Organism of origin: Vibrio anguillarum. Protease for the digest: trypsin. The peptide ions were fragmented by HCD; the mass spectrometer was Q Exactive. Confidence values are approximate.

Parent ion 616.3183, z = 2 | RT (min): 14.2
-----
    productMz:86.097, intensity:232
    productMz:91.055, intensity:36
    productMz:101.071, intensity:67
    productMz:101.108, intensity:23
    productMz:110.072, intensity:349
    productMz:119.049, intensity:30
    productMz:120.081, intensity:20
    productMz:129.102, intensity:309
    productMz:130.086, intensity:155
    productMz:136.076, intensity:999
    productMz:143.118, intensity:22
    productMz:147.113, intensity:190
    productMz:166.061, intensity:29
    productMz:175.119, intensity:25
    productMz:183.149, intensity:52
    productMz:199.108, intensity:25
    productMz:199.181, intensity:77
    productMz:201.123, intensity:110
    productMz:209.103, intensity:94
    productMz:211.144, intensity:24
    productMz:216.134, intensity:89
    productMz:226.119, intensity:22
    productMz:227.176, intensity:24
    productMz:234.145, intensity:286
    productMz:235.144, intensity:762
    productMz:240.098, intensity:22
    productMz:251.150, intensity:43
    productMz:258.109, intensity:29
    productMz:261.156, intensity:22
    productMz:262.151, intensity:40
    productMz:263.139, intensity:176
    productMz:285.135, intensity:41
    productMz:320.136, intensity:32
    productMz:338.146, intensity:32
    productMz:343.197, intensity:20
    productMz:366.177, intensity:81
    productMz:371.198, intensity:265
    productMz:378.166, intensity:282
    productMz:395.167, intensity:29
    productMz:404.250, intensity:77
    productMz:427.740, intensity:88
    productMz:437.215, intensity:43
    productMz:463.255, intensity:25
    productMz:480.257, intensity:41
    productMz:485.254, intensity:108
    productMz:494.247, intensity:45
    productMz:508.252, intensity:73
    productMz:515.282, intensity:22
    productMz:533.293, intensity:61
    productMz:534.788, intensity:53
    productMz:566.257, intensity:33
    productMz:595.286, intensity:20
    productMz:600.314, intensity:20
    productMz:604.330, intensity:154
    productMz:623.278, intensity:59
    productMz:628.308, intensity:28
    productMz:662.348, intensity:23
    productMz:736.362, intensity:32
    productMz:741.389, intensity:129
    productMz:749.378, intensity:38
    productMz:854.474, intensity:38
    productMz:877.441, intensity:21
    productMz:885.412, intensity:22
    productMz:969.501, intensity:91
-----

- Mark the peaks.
  147.11: y1 +K | 234.15: y2 +S | 404.25: y4 +GI | 533.29: y5 +E | 604.33: y6 +A | 741.39: y7 +H | 371.20: y7 2+ | 854.47: y8 +I | 427.74: y8 2+ | 969.50: y9 +D | 485.25: y9 2+ | 534.79: y10 2+ +V | 263.14: b2 +YV | 378.17: b3 +D | 628.31: b5 +IH | 885.41: b8 +AEG | 129.10: y1-H2O | 130.09: y1-NH3 | 216.13: y2-H2O | 515.28: y5-H2O | 235.14: a2 | 600.31: a5 | 201.12: int. IS | 209.10: int. HA | 240.10: int. AEG-H2O | 251.15: int. IH | 258.11: int. AEG | 320.14: int. HAE-H2O | 338.15: int. HAE | 366.18: int. DIH | 395.17: int. HAEG | 437.22: int. DIHA | 86.10: imm(L/I) | 101.11: imm(K) | 110.07: imm(H) | 136.08: imm(Y)

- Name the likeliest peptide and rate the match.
  YVDIHAEGISK
Probability correct: 0.99
Also possible: none

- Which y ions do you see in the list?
  y1, y2, y4, y5, y6, y7, y8, y9 and y10.